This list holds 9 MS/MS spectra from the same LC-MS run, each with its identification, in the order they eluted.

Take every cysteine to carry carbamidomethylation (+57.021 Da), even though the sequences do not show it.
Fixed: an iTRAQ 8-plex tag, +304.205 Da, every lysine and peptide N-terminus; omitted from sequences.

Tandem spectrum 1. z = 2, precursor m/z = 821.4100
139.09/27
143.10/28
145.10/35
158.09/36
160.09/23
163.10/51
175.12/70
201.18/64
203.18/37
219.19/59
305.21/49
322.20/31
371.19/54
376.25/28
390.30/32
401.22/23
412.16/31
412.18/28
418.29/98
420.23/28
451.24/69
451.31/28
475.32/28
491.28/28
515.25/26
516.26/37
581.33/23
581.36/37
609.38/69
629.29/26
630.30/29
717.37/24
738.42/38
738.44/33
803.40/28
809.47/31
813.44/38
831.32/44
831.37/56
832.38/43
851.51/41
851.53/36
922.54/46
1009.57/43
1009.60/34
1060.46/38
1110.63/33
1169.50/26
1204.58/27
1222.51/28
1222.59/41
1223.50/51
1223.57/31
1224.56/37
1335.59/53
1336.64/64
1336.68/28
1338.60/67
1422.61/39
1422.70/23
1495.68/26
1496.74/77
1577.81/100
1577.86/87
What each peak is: y1 = 175.12, cleaved tag = 305.21, b1 = 376.25, b2 = 491.28, b9 = 1336.68
Interpretation: ADM[Oxidation]VETQQLMR (probable, 90%)
Chemical formula: C60[13C]7H116N19[15N]O23S2

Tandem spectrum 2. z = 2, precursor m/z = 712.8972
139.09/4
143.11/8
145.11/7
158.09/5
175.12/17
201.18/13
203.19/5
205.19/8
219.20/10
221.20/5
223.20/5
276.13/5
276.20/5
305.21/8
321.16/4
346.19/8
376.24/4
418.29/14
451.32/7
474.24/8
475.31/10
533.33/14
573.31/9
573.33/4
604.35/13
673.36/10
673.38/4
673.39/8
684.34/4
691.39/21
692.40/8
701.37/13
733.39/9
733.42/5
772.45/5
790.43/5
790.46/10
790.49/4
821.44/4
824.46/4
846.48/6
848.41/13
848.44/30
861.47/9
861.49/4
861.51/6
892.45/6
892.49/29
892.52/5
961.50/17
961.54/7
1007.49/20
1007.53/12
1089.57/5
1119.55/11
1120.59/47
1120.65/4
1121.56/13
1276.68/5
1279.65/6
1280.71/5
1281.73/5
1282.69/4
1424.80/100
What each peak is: y1-NH3 = 158.09, y1 = 175.12, cleaved tag = 305.21, b1 = 376.24, b2 = 475.31, b3 = 604.35, y5 = 692.40, b4 = 733.39, y6 = 821.44, b5 = 846.48, prec = 1424.80
Interpretation: AVEELQYLR (probable, 90%)
Chemical formula: C57[13C]7H105N16[15N]O19

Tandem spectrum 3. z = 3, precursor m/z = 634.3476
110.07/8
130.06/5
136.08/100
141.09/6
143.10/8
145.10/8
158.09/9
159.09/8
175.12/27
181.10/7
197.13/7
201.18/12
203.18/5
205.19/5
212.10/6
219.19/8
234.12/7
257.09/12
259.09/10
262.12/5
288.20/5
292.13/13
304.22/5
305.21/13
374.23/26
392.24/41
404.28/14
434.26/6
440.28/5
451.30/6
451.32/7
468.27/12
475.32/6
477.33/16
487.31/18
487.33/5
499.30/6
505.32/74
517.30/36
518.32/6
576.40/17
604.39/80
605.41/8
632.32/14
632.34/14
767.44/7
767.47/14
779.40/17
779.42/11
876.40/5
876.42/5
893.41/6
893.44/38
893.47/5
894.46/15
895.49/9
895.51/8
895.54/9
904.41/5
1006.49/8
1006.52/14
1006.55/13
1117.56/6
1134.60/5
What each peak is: immonium Y = 136.08, y1-NH3 = 158.09, y1 = 175.12, y2 = 288.20, cleaved tag = 305.21, b1 = 392.24, a2 = 477.33, b2-H2O = 487.31, y4-H2O = 499.30, b2 = 505.32, y4 = 517.30, a3 = 576.40, b3 = 604.39, y6 = 779.40, y7-NH3 = 876.42, y7 = 893.44, b5 = 895.51, y8 = 1006.52, y9-NH3 = 1117.56
Interpretation: SLVYQLNFDQTLR (confident, 99%)
Chemical formula: C79[13C]7H137N22[15N]O25

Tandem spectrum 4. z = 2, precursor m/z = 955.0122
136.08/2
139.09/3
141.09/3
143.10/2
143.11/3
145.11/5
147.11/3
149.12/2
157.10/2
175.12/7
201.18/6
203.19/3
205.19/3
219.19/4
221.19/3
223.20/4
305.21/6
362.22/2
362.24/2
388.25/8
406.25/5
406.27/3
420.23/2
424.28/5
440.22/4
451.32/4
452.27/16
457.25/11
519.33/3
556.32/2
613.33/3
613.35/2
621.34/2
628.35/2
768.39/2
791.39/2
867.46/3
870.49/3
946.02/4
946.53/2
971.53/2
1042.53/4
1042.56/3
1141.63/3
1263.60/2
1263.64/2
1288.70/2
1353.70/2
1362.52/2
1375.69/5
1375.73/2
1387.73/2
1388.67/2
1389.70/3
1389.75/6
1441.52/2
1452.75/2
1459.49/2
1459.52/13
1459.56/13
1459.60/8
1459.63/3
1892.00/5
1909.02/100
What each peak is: y1 = 175.12, b1 = 406.27, y4-NH3 = 440.22, y4 = 457.25, y5 = 556.32, y6 = 613.35, b3 = 621.34, prec-H2O++ = 946.02, prec-NH3++ = 946.53, y9 = 971.53, y10 = 1042.56, y11 = 1141.63, y12 = 1288.70, b10 = 1353.70, y13 = 1375.73
Interpretation: TQSFVANMLGVPANR (probable, 90%)
Chemical formula: C76[13C]7H137N24[15N]O24S

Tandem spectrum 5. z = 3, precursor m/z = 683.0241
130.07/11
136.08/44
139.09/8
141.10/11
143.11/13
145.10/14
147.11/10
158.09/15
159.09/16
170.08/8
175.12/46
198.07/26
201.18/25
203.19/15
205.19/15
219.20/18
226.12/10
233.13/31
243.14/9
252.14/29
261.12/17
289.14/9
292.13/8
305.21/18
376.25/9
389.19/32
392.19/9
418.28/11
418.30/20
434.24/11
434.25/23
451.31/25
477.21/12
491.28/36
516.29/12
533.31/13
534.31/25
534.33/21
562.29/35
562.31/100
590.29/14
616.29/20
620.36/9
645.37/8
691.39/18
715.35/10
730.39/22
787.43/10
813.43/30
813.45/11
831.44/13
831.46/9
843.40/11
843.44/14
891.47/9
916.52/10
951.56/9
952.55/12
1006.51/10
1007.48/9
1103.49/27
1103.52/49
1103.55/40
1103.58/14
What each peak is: immonium Y = 136.08, y1-NH3 = 158.09, y1 = 175.12, GAP internal = 226.12, y2-NH3 = 289.14, cleaved tag = 305.21, b1 = 434.25, b2 = 491.28, a3 = 534.33, b3 = 562.31, y4 = 616.29, y5 = 715.35, b5 = 730.39, b6-H2O = 813.45, b6 = 831.46, y8 = 1103.52
Interpretation: EGAPATLPYQVYFMR (confident, 99%)
Chemical formula: C88[13C]7H143N22[15N]O25S

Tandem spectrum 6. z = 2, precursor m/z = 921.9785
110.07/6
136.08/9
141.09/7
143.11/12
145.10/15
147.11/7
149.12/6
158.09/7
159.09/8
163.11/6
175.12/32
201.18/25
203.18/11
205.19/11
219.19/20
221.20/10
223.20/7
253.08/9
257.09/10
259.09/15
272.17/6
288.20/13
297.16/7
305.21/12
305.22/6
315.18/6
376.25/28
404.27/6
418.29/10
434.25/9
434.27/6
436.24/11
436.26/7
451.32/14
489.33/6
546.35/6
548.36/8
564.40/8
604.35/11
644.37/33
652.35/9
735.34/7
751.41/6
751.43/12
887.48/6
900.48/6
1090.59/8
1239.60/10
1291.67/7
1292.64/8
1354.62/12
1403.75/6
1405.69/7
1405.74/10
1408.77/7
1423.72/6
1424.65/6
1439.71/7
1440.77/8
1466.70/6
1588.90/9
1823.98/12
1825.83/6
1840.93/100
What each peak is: y1-NH3 = 158.09, y1 = 175.12, b1 = 376.25, b2 = 489.33, b3 = 604.35, y10 = 1239.60, y11 = 1354.62
Interpretation: AIDTETLQMVFDR (probable, 90%)
Chemical formula: C73[13C]7H131N20[15N]O26S

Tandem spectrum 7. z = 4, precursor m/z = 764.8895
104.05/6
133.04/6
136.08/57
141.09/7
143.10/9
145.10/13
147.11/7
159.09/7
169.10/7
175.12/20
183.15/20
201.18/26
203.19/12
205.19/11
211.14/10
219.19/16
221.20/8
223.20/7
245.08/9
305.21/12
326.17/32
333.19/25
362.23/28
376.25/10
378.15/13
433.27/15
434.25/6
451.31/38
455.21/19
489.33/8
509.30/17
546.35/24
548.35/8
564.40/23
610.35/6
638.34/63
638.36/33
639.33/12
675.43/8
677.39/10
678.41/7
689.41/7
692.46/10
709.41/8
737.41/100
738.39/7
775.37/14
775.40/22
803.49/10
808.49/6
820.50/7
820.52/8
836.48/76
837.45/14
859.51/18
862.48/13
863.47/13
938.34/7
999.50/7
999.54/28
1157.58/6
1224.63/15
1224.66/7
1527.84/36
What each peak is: immonium M = 104.05, immonium C(cam) = 133.04, immonium Y = 136.08, PI-CO internal = 183.15, PI internal = 211.14, cleaved tag = 305.21, PID internal = 326.17, b1 = 362.23, y1 = 451.31, EPID internal = 455.21, b2 = 509.30, y2 = 564.40, a3 = 610.35, b3 = 638.34, y3-NH3 = 675.43, y3 = 692.46, b4 = 737.41, y4-NH3 = 803.49, y4 = 820.52, b5 = 836.48, b6 = 999.54
Interpretation: GFEVVYMTEPIDEYCVQQLK (confident, 99%)
Chemical formula: C124[13C]14H214N30[15N]2O41S2

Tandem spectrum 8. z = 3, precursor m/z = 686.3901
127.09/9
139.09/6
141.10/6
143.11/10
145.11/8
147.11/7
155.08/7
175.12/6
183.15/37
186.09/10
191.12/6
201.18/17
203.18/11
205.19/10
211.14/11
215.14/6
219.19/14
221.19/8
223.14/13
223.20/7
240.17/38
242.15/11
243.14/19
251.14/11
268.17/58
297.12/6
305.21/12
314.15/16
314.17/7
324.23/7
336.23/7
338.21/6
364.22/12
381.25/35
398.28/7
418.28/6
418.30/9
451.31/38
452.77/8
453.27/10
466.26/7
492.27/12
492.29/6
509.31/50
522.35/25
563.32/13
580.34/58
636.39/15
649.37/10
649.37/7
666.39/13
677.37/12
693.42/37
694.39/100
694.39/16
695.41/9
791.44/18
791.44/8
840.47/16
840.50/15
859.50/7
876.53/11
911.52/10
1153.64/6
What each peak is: b1 = 418.30, y1 = 451.31, y5 = 911.52, y7 = 1153.64
Interpretation: LISQGTIEESMLK (probable, 90%)
Chemical formula: C76[13C]14H157N21[15N]2O28S

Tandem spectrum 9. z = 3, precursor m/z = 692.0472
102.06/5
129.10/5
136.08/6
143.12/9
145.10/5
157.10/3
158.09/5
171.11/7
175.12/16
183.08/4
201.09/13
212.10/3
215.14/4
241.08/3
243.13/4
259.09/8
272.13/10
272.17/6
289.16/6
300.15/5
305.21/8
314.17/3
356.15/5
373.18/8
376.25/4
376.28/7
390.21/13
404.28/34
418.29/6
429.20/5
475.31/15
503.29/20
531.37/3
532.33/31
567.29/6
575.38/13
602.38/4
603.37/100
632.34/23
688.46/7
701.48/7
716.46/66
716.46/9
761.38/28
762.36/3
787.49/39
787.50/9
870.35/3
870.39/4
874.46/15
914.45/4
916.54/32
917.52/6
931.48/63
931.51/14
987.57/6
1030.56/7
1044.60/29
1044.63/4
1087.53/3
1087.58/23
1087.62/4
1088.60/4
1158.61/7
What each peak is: immonium E = 102.06, GV-CO internal = 129.10, GL-CO internal = 143.12, GV internal = 157.10, y1-NH3 = 158.09, GL internal = 171.11, y1 = 175.12, AE-H2O internal = 183.08, AE internal = 201.09, IT internal = 215.14, LE internal = 243.13, EE internal = 259.09, y2-NH3 = 272.13, y2 = 289.16, GLE internal = 300.15, LAE internal = 314.17, y3-NH3 = 373.18, a1 = 376.28, y3 = 390.21, b1 = 404.28, b2 = 475.31, y4 = 503.29, b3 = 532.33, a4 = 575.38, b4 = 603.37, y5 = 632.34, a5 = 688.46, b5 = 716.46, y6 = 761.38, b6 = 787.50, y7 = 874.46, y8-NH3 = 914.45, b7 = 916.54, y8 = 931.48, b8 = 987.57, y9 = 1030.56, b9 = 1044.60, y10 = 1087.58, y11 = 1158.61
Interpretation: VAGALAEAGVGLEEITNR (confident, 99%)
Chemical formula: C82[13C]7H152N25[15N]O30

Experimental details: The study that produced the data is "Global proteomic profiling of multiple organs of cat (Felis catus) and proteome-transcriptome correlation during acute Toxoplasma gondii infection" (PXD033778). The sample material stems from Felis catus. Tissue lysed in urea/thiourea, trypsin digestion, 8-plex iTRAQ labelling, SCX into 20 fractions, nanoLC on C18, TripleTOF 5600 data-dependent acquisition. Digest: trypsin. Tandem mass spectra were obtained on TripleTOF 5600.